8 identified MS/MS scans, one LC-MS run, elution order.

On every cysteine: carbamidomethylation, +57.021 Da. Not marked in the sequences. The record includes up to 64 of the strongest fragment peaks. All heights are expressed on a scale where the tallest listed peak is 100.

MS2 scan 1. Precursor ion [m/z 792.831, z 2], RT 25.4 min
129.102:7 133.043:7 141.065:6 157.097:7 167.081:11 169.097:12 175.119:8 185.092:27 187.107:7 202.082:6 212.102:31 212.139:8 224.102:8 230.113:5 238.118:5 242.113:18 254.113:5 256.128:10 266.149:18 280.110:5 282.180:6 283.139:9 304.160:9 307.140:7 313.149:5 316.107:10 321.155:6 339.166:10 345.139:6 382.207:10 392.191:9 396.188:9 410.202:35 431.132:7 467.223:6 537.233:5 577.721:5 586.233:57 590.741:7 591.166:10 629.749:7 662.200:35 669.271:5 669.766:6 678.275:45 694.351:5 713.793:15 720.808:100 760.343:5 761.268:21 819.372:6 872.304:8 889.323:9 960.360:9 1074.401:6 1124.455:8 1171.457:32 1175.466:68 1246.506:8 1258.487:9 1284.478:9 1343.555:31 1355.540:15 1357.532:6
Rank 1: ASAPSPNAQVACDHC
Reliability: 99%
Identified fragments:
- 133.043: C(cam) immonium
- 141.065: b2-H2O
- 212.102: b3-H2O
- 230.113: b3
- 238.118: internal SAP-H2O
- 256.128: internal SAP
- 283.139: internal PNA
- 316.107: y2
- 396.188: b5-H2O
- 431.132: y3
- 467.223: internal PSPNA
- 577.721: y10-NH3²⁺
- 586.233: y10²⁺
- 591.166: y4
- 629.749: y11²⁺
- 662.200: y5
- 669.271: y12-H2O²⁺
- 669.766: y12-NH3²⁺
- 678.275: y12²⁺
- 713.793: y13²⁺
- 761.268: y6
- 872.304: y7-NH3
- 889.323: y7
- 960.360: y8
- 1074.401: y9
- 1171.457: y10
- 1258.487: y11
- 1355.540: y12
Looks chimeric with: SGPPAPEEEEEEER, charge 2, m/z 792.84; its peaks: y1 175.119, b3 242.113, y2 304.160, b4 339.166, b5 410.202, y9 1175.466, y10 1246.506, y11 1343.555

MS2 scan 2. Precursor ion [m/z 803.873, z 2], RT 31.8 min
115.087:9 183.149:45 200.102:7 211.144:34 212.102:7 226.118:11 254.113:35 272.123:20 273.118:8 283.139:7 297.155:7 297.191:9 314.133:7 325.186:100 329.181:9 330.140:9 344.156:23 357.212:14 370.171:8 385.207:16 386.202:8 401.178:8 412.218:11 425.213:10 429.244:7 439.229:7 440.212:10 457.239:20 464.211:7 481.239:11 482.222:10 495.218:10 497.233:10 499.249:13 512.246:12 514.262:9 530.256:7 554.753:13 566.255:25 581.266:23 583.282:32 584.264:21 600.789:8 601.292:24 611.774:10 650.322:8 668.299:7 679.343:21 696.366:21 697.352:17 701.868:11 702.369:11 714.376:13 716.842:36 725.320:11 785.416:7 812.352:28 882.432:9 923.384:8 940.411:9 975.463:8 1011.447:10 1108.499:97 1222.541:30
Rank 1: SSPINPAQSGSPNHVD
Reliability: 99%
Identified fragments:
- 254.113: b3-H2O
- 272.123: b3
- 273.118: internal QSG
- 283.139: internal NPA
- 297.155: internal PAQ
- 325.186: internal PIN
- 344.156: internal AQSG
- 357.212: a4
- 370.171: y3
- 385.207: b4
- 412.218: internal SPIN
- 481.239: b5-H2O
- 482.222: b5-NH3
- 499.249: b5
- 554.753: y11²⁺
- 581.266: y5
- 611.774: y12²⁺
- 668.299: y6
- 716.842: y14²⁺
- 725.320: y7
- 812.352: y8
- 882.432: b9
- 923.384: y9-NH3
- 940.411: y9
- 1011.447: y10
- 1108.499: y11
- 1222.541: y12

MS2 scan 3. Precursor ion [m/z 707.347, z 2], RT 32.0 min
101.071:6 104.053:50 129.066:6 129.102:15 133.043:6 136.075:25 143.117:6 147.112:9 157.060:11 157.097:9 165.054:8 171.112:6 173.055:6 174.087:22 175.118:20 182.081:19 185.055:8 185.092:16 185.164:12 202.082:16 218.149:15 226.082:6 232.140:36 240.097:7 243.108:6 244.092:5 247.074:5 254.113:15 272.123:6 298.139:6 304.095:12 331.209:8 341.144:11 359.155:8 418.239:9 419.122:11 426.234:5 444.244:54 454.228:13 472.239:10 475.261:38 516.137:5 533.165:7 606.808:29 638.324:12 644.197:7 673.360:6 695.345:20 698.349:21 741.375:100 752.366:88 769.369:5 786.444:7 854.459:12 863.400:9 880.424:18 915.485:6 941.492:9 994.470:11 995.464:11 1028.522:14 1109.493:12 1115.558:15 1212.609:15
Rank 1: NSPSSSLPAEPEAK
Reliability: 99%
Identified fragments:
- 129.102: y1-H2O
- 147.112: y1
- 157.097: internal SP-CO
- 174.087: a2
- 185.055: b2-NH3
- 185.092: internal SP
- 202.082: b2
- 218.149: y2
- 254.113: internal SPS-H2O
- 272.123: internal SPS
- 298.139: internal PAE
- 359.155: internal SPSS
- 426.234: y4-H2O
- 444.244: y4
- 472.239: internal PSSSL
- 606.808: y12²⁺
- 741.375: y7
- 854.459: y8
- 941.492: y9
- 1028.522: y10
- 1115.558: y11
- 1212.609: y12

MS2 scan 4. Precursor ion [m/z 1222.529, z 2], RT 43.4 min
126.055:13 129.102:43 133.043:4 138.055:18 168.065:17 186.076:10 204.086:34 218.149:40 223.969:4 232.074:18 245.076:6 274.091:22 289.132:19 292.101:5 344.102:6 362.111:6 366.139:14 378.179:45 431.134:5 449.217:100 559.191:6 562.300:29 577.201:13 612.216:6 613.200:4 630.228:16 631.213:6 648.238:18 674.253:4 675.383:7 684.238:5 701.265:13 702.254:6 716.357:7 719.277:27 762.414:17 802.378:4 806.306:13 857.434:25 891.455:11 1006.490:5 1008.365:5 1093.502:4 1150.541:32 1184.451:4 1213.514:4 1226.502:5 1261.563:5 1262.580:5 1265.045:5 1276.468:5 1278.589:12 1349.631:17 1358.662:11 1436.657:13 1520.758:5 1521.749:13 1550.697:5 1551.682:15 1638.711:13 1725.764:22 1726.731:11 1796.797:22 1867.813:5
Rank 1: GGSCSQAASSN[Deamidated]SAQGSDESLIACKA
Reliability: 90%
Identified fragments:
- 133.043: C(cam) immonium
- 218.149: y2
- 232.074: internal AC
- 245.076: internal DE
- 289.132: internal CK
- 344.102: b4-H2O
- 362.111: b4
- 378.179: y3
- 431.134: b5-H2O
- 449.217: y4
- 559.191: b6-H2O
- 562.300: y5
- 577.201: b6
- 630.228: b7-H2O
- 631.213: b7-NH3
- 648.238: b7
- 675.383: y6
- 701.265: b8-H2O
- 702.254: b8-NH3
- 719.277: b8
- 762.414: y7
- 806.306: b9
- 891.455: y8
- 1006.490: y9
- 1008.365: b11
- 1093.502: y10
- 1150.541: y11
- 1213.514: prec-H2O²⁺
- 1261.563: y12-NH3
- 1276.468: b14-H2O
- 1278.589: y12
- 1349.631: y13
- 1436.657: y14
- 1551.682: y15
- 1638.711: y16
- 1725.764: y17
- 1796.797: y18
- 1867.813: y19

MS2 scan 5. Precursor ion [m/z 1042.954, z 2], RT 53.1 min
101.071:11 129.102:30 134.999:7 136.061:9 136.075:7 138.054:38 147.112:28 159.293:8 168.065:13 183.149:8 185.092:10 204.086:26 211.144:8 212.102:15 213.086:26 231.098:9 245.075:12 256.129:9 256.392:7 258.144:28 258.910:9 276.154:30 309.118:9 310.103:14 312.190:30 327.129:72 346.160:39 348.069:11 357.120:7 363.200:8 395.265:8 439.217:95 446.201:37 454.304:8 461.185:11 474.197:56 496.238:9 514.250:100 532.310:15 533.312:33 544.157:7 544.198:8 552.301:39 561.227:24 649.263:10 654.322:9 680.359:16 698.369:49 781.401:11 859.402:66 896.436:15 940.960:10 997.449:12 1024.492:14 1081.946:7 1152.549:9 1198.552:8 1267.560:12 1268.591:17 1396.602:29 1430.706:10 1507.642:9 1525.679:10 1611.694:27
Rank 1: DPNFSQEDQQDTQIYEK
Reliability: 99%
Identified fragments:
- 101.071: Q immonium
- 129.102: y1-H2O
- 136.075: Y immonium
- 147.112: y1
- 185.092: a2
- 212.102: internal PN
- 213.086: b2
- 245.075: internal ED
- 258.144: y2-H2O
- 276.154: y2
- 309.118: b3-H2O
- 310.103: b3-NH3
- 327.129: b3
- 439.217: y3
- 446.201: a4
- 474.197: b4
- 544.198: b5-NH3
- 552.301: y4
- 561.227: b5
- 680.359: y5
- 781.401: y6
- 896.436: y7
- 1024.492: y8
- 1152.549: y9
- 1507.642: y12-NH3
- 1611.694: y13

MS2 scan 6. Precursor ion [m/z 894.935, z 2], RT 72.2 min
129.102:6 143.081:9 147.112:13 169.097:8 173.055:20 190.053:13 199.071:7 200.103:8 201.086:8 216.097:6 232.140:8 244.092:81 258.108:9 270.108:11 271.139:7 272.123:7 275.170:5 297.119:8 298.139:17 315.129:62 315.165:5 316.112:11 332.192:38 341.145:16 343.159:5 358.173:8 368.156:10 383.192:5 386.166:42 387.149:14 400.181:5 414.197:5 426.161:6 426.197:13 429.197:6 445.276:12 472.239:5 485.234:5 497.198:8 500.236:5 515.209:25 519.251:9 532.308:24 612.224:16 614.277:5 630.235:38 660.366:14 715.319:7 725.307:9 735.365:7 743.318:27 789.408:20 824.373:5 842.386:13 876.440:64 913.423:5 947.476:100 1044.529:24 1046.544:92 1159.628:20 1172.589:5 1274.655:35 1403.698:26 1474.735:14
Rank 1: DGAAAEDIVASEQSLGQK
Reliability: 99%
Identified fragments:
- 129.102: y1-H2O
- 143.081: internal AA
- 147.112: y1
- 173.055: b2
- 200.103: internal GAA
- 201.086: internal AE
- 216.097: a3
- 244.092: b3
- 258.108: internal EQ
- 271.139: internal GAAA
- 272.123: internal AAE
- 275.170: y2
- 297.119: b4-H2O
- 315.129: b4
- 315.165: y3-NH3
- 316.112: internal AED
- 332.192: y3
- 343.159: internal AAAE
- 358.173: a5
- 368.156: b5-H2O
- 386.166: b5
- 387.149: internal AAED
- 429.197: internal AEDI
- 445.276: y4
- 497.198: b6-H2O
- 515.209: b6
- 532.308: y5
- 612.224: b7-H2O
- 630.235: b7
- 660.366: y6
- 715.319: a8
- 725.307: b8-H2O
- 743.318: b8
- 789.408: y7
- 824.373: b9-H2O
- 842.386: b9
- 876.440: y8
- 913.423: b10
- 947.476: y9
- 1046.544: y10
- 1159.628: y11
- 1274.655: y12
- 1403.698: y13
- 1474.735: y14

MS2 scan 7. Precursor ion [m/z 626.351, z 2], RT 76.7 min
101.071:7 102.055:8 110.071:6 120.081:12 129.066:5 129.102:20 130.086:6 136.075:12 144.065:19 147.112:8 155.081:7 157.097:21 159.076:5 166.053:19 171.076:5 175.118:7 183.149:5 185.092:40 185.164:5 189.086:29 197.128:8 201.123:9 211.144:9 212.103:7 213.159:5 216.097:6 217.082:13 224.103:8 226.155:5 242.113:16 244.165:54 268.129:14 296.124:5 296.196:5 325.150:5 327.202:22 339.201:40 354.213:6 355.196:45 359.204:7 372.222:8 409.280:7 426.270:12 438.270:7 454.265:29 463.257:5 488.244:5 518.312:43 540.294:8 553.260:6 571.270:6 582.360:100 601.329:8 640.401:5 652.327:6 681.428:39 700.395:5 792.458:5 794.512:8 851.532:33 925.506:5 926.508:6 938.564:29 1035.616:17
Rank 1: DTPSGLVPLQPK
Reliability: 99%
Identified fragments:
- 101.071: Q immonium
- 129.102: y1-H2O
- 130.086: y1-NH3
- 147.112: y1
- 157.097: internal PS-CO
- 183.149: internal PL-CO
- 185.092: internal PS
- 185.164: internal LV-CO
- 189.086: a2
- 197.128: internal VP
- 211.144: internal PL
- 213.159: internal LV
- 217.082: b2
- 224.103: internal PSG-H2O
- 226.155: y2-H2O
- 242.113: internal PSG
- 244.165: y2
- 296.124: b3-H2O
- 339.201: internal PLQ
- 354.213: y3-H2O
- 355.196: y3-NH3
- 372.222: y3
- 426.270: y8²⁺
- 438.270: internal VPLQ
- 454.265: internal PSGLV
- 518.312: y10²⁺
- 553.260: b6-H2O
- 571.270: b6
- 582.360: y5
- 652.327: b7-H2O
- 681.428: y6
- 794.512: y7
- 851.532: y8
- 938.564: y9
- 1035.616: y10

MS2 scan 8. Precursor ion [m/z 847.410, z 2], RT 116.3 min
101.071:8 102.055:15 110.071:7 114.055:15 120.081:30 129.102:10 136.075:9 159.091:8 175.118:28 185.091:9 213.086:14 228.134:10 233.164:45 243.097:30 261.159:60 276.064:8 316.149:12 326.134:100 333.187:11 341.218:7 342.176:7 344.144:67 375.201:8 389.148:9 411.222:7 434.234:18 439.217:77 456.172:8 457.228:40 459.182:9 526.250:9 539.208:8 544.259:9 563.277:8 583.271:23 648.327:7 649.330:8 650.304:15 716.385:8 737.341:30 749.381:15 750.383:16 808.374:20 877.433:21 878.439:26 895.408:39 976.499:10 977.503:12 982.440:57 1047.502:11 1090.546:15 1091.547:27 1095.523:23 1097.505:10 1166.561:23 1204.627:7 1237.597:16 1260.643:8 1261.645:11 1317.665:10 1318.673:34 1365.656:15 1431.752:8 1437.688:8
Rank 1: [Acetyl]-SGAAGAAALSSASSETGTR
Reliability: 90%
Identified fragments:
- 102.055: a1
- 175.118: y1
- 333.187: y3
- 434.234: y4
- 563.277: y5
- 650.304: y6
- 737.341: y7
- 808.374: y8
- 895.408: y9
- 982.440: y10
- 1095.523: y11
- 1166.561: y12
- 1237.597: y13
- 1365.656: y15

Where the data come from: Organism: Homo sapiens. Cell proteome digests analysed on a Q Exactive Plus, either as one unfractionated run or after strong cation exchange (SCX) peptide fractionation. Fragmentation method: HCD.